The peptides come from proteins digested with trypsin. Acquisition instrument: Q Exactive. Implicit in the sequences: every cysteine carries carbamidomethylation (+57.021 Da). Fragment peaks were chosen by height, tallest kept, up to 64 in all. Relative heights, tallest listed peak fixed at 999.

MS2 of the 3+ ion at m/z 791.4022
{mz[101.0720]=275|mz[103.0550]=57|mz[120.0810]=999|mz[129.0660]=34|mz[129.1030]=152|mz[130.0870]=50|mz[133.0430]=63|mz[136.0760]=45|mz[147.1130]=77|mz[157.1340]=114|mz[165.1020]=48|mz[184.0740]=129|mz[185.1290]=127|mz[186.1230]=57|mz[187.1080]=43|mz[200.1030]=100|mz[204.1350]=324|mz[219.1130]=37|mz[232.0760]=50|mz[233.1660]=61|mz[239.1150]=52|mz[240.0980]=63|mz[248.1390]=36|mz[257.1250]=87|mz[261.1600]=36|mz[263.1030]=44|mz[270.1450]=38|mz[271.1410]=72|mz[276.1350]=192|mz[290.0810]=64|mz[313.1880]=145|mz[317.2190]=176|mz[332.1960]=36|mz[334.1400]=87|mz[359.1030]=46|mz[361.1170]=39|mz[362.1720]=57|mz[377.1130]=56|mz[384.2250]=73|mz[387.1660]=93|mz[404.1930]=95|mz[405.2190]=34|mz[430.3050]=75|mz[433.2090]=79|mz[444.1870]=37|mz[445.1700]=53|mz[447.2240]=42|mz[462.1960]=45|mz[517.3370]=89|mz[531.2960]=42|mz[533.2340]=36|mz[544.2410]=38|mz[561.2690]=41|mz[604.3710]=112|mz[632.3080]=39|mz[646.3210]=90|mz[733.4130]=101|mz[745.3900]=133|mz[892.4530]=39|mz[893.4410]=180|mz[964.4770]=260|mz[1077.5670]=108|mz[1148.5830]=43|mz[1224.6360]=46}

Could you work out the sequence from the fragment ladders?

Since the precursor at m/z 791.4022 has charge 3+, its neutral mass is 2371.185 Da.

y series, reading in from the C-terminus, initial value water plus a proton (19.018):
y1 147.1130: +128.0952 = K
y2 204.1350: +57.0220 = G
y3 317.2190: +113.0840 = L/I
y4 430.3050: +113.0860 = L/I
y5 517.3370: +87.0320 = S
y6 604.3710: +87.0340 = S
y7 733.4130: +129.0420 = E
y8 893.4410: +160.0280 = C(+57.02)
y9 964.4770: +71.0360 = A
y10 1077.5670: +113.0900 = L/I
y11 1224.6360: +147.0690 = F
Remaining mass between the last y ion and MH+: 1147.56 = an unread stretch

From the N-terminus, the b series, with one proton (1.007) as its origin:
b2 185.1290: +184.1217 = perhaps A + L/I (order unknown)
b3 313.1880: +128.0590 = Q
b4 384.2250: +71.0370 = A
b5 531.2960: +147.0710 = F
b6 646.3210: +115.0250 = D
b7 745.3900: +99.0690 = V
b8 892.4530: +147.0630 = F
b10 1148.5830: +256.1300 = possibly Q + Q

That gives [184.1217]QAFDVF[256.1300]FLACESSLLGK; these steps do not settle the rest. L stands for leucine or isoleucine, which have the same mass.

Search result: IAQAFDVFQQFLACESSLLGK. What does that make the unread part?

- IA: calculated 184.121, observed 184.1217
- QQ: calculated 256.117, observed 256.1300
Calculated mass 2371.188 Da; observed 2371.185 Da.

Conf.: 0.99
Peak assignments: 101.0720 (Q immonium), 120.0810 (F immonium), 129.1030 (y(1)-H2O), 130.0870 (y(1)-NH3), 133.0430 (C(cam) immonium), 147.1130 (y(1)), 157.1340 (a(2)), 185.1290 (b(2)), 186.1230 (y(2)-H2O), 187.1080 (y(2)-NH3), 200.1030 (internal AQ), 204.1350 (y(2)), 219.1130 (internal AF), 232.0760 (internal AC), 233.1660 (internal FL-CO), 248.1390 (internal FQ-CO), 257.1250 (internal QQ), 261.1600 (internal FL), 263.1030 (internal FD), 271.1410 (internal AQA), 276.1350 (internal FQ), 290.0810 (internal CE), 313.1880 (b(3)), 317.2190 (y(3)), 332.1960 (internal FLA), 334.1400 (internal AFD), 359.1030 (internal CES-H2O), 361.1170 (internal ACE), 362.1720 (internal FDV), 377.1130 (internal CES), 384.2250 (b(4)), 404.1930 (internal FQQ), 430.3050 (y(4)), 433.2090 (internal AFDV), 447.2240 (y(8)++), 462.1960 (internal QAFD), 517.3370 (y(5)), 531.2960 (b(5)), 604.3710 (y(6)), 646.3210 (b(6)), 733.4130 (y(7)), 745.3900 (b(7)), 892.4530 (b(8)), 893.4410 (y(8)), 964.4770 (y(9)), 1077.5670 (y(10)), 1148.5830 (b(10)), 1224.6360 (y(11))